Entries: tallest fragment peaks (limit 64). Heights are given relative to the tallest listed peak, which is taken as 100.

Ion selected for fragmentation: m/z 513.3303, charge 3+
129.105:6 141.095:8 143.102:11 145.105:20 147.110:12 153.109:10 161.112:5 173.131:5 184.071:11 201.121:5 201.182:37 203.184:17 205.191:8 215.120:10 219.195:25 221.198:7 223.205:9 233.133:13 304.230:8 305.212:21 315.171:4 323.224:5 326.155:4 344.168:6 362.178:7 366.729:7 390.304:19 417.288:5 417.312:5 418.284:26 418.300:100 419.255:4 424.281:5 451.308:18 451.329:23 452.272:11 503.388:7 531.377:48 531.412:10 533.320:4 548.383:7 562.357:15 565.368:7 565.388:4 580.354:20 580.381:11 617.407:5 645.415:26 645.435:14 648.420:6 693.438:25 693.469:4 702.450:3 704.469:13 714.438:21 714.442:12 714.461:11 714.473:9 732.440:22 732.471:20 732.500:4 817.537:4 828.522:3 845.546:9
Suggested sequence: (+304.21)-LINSLLEK(+304.21) - 98%
Modifications: an iTRAQ 8-plex tag on the N-terminus and an iTRAQ 8-plex tag on K8 | Molecular formula: C56[13C]14H124N16[15N]2O19 | Calculated mass: 1536.9701 Da | Precursor error: -0.6 ppm | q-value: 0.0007 | From protein: Beta-glucosidase (Ahy_B05g075276, A0A444Z0X0) | Location: 147-154 | Species: Arachis hypogaea | Neutral mass: 1536.969 Da | Stretches of unproven order: none
Identified fragments:
129.105 6 ?
141.095 8 ?
143.102 11 ?
145.105 20 ?
147.110 12 ?
153.109 10 ?
161.112 5 ?
173.131 5 ?
184.071 11 ?
201.121 5 ?
201.182 37 ?
203.184 17 ?
205.191 8 ?
215.120 10 ?
219.195 25 ?
221.198 7 ?
223.205 9 ?
233.133 13 ?
304.230 8 ?
305.212 21 intact tag
315.171 4 ?
323.224 5 ?
326.155 4 ?
344.168 6 ?
362.178 7 ?
366.729 7 ?
390.304 19 a1
417.288 5 ?
417.312 5 ?
418.284 26 ?
418.300 100 b1
419.255 4 ?
424.281 5 ?
451.308 18 y1
451.329 23 ?
452.272 11 ?
503.388 7 a2
531.377 48 b2
531.412 10 ?
533.320 4 ?
548.383 7 ?
562.357 15 y2-H2O
565.368 7 ?
565.388 4 ?
580.354 20 y2
580.381 11 ?
617.407 5 ?
645.415 26 b3
645.435 14 ?
648.420 6 ?
693.438 25 y3
693.469 4 ?
702.450 3 ?
704.469 13 ?
714.438 21 ?
714.442 12 b4-H2O
714.461 11 ?
714.473 9 ?
732.440 22 b4
732.471 20 ?
732.500 4 ?
817.537 4 a5
828.522 3 b5-NH3
845.546 9 b5

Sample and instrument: Biological source: Arachis hypogaea. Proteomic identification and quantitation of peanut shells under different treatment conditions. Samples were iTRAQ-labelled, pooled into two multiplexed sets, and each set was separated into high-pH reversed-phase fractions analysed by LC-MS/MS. Sample conditions: run type: fraction series; material: shell; extract: high-pH reversed-phase peptide fraction; itraq channels: mixed treatment conditions. The protease used was trypsin. These spectra were measured on TripleTOF 5600.